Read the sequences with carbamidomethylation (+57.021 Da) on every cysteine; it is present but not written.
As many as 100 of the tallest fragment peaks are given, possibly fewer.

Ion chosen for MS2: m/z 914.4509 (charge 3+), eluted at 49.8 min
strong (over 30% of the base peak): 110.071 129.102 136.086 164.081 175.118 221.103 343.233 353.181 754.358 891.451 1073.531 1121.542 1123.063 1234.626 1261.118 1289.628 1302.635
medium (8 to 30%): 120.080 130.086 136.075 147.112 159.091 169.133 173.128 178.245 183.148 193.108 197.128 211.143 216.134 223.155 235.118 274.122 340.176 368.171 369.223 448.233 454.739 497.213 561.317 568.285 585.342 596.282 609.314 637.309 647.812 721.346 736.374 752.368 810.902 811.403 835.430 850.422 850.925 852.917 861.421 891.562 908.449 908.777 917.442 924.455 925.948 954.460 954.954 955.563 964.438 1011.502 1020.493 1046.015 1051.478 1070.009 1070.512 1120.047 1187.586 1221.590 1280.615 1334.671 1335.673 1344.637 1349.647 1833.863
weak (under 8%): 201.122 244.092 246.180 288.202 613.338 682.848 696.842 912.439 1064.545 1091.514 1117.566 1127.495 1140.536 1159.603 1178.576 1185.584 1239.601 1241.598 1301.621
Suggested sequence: [+26.0157]-HGFEVGVRPGACVDLTEGLCLCLR (prob. 0.85)
Mods: an acetaldehyde adduct on the N-terminus
Monoisotopic mass: 2740.3247 Da
Precursor mass error: +2.2 ppm
Matched intensity: 59%
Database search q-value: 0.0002
Residues whose order the peaks leave open: G6-V7, P9-V13
Peak labels: y(1) +R (175.118), y(2) +L (288.202), y(3) +C (448.233), y(4) +L (561.317), y(5) +C (721.346), y(7) +GL (891.451), y(8) +E (1020.493), y(9) +T (1121.542), y(10) +L (1234.626), y(11) +D (1349.647), y(16) (1833.863), y(16)++ (917.442), y(19)++ +GVR (1073.531), y(20)++ +V (1123.063), y(21)++ +E (1187.586), y(22)++ +F (1261.118), y(23)++ +G (1289.628), b(1) +[+26.0157]-H (164.081), b(2) +G (221.103), b(3) +F (368.171), b(4) +E (497.213), b(5) +V (596.282), b(7) +GV (752.368), b(8)++ +R (454.739), b(13)++ (696.842), b(14)++ +D (754.358), b(15)++ +L (810.902), b(16)++ +T (861.421), b(17)++ +E (925.948), b(18)++ +G (954.460), y(21)-H2O++ (1178.576), y(23)-H2O++ (1280.615), b(16)-NH3++ (852.917), a(1) (136.086), a(2) (193.108), a(3) (340.176), a(5) (568.285), p-H2O+++ (908.449), p-NH3+++ (908.777), int(LC) (274.122), immonium H (110.071), immonium F (120.080), b(15)++ 13C (811.403), b(18)++ 13C (954.954)

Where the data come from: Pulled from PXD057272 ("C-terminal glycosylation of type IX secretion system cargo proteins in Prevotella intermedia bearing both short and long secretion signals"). The sample originates from Prevotella intermedia ATCC 25611 = DSM 20706. The peptides come from proteins digested with trypsin. The experiment used Orbitrap Fusion Lumos as its mass spectrometer.